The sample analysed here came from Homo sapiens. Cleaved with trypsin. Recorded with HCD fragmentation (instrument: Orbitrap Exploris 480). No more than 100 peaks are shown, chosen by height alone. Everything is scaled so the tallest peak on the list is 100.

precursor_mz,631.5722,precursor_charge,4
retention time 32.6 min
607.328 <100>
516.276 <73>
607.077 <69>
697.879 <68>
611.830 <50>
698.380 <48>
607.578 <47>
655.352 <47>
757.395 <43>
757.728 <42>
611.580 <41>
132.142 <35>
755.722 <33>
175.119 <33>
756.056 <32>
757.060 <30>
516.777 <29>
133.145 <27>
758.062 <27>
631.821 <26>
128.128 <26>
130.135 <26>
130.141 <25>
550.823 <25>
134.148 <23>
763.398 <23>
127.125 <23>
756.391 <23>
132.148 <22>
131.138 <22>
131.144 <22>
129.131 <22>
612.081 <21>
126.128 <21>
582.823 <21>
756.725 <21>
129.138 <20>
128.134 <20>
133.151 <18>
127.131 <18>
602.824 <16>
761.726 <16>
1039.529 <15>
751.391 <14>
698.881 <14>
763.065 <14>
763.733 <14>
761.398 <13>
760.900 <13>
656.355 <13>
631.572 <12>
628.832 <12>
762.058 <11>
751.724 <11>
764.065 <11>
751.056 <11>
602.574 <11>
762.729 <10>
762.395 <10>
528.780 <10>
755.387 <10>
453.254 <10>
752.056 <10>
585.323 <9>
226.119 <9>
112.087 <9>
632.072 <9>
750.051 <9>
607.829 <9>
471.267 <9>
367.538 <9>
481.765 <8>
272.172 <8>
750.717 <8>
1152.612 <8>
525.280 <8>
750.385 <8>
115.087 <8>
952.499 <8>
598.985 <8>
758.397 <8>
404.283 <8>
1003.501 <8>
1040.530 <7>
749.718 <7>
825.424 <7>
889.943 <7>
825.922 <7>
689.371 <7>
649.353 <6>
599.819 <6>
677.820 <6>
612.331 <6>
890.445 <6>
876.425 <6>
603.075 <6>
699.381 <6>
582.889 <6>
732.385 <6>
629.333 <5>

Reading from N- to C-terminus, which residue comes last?
It is arginine (R).

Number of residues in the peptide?
20 residues in total.

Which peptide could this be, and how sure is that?
(tmtpro)-VSREEGS(ph)PQLSSARPSPAQR (0.99)

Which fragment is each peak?
mz,ion
175.119,y1
471.267,y4
655.352,y6
528.780,y10^2+
585.323,y11^2+
649.353,y12^2+
697.879,y13^2+
404.283,b1
453.254,b5^2+
481.765,b6^2+
677.820,b9^2+
952.499,y9-NH3
1039.529,y10-NH3
1152.612,y11-NH3
689.371,y13-NH3^2+
732.385,y14-H3PO4^2+
760.900,y15-H3PO4^2+
825.424,y16-H3PO4^2+
889.943,y17-H3PO4^2+
516.276,b7-H3PO4^2+
628.832,b9-H3PO4^2+
607.077,p-H3PO4^4+
631.572,p^4+
226.119,internal PQ
112.087,immonium R-NH3
126.128,reporter ion
127.125,reporter ion
127.131,reporter ion
128.128,reporter ion
128.134,reporter ion
129.131,reporter ion
129.138,reporter ion
130.135,reporter ion
130.141,reporter ion
131.138,reporter ion
131.144,reporter ion
132.142,reporter ion
132.148,reporter ion
133.145,reporter ion
133.151,reporter ion
134.148,reporter ion
516.777,b7-H3PO4^2+ 13C
607.328,p-H3PO4^4+ 13C
607.578,p-H3PO4^4+ 13C2
607.829,p-H3PO4^4+ 13C3
629.333,b9-H3PO4^2+ 13C
631.821,p^4+ 13C
632.072,p^4+ 13C2
656.355,y6 13C
698.380,y13^2+ 13C
698.881,y13^2+ 13C2
699.381,y13^2+ 13C3
761.398,y15-H3PO4^2+ 13C
825.922,y16-H3PO4^2+ 13C
890.445,y17-H3PO4^2+ 13C
1040.530,y10-NH3 13C

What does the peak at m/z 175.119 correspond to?
The ion observed at m/z 175.119 is y1. It represents the last residue (R), charge 1+.